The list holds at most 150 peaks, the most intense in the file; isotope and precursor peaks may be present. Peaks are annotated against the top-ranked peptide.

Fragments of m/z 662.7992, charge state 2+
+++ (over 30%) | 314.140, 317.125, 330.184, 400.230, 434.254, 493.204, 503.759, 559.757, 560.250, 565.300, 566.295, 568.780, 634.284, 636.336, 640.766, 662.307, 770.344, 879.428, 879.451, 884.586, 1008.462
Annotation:
434.254	y4
565.300	y5
636.336	y6
879.428	y9
1008.462	y10
634.284	y12 2+
317.125	b3
559.757	y11-H2O 2+
560.250	y11-NH3 2+
Best hit: GMQEGN(+0.98)AAMSISK (90%)
PTMs: deamidation on N6 | Error: +3.0 ppm | Cleavages seen: 6 of 12 | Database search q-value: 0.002 | Neutral mass: 1323.584 Da

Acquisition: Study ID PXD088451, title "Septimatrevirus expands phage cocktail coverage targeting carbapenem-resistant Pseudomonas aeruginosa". Proteolysis: trypsin. Spectra from timsTOF HT.